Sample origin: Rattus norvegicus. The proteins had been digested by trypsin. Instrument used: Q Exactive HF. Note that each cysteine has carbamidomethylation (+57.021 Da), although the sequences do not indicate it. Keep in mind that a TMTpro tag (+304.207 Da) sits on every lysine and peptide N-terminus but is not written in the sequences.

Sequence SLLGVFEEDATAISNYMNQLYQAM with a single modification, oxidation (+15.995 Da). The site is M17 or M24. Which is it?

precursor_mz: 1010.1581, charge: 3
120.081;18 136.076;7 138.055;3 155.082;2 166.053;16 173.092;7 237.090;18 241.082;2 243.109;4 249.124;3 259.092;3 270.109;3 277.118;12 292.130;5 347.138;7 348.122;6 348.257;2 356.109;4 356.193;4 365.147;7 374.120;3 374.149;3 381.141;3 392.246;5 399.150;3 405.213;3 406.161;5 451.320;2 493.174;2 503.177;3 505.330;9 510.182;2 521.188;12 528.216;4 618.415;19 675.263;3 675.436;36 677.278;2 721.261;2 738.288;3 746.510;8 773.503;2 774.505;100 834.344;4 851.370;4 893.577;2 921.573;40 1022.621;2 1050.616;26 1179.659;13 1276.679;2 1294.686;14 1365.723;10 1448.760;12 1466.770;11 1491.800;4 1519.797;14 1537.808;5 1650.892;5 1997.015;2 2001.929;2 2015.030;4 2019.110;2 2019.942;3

The signal assigned to y1 at 166.053, y2 at 237.090 and y3 at 365.147 is compatible with M24 and not with M17. The modification is on M24: SLLGVFEEDATAISNYMNQLYQAM[Oxidation].

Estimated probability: 99%
What each peak is: 120.081 = F immonium, 136.076 = Y immonium, 166.053 = y1, 173.092 = y2-CH4SO, 237.090 = y2, 241.082 = EE-H2O internal, 243.109 = NQ internal, 249.124 = FE-CO internal, 259.092 = EE internal, 277.118 = FE internal, 292.130 = YQ internal, 347.138 = y3-H2O, 348.122 = y3-NH3, 356.109 = EED-H2O internal, 356.193 = NQL internal, 365.147 = y3, 374.120 = EED internal, 374.149 = MNQ internal, 392.246 = b1, 405.213 = QLY internal, 406.161 = FEE internal, 505.330 = b2, 521.188 = FEED internal, 528.216 = y4, 618.415 = b3, 675.436 = b4, 746.510 = a5, 774.505 = b5, 893.577 = a6, 921.573 = b6, 1022.621 = a7, 1050.616 = b7, 1179.659 = b8, 1276.679 = b9-H2O, 1294.686 = b9, 1365.723 = b10, 1448.760 = b11-H2O, 1466.770 = b11, 1519.797 = b12-H2O, 1537.808 = b12, 1650.892 = b13, 1997.015 = b16-H2O, 2015.030 = b16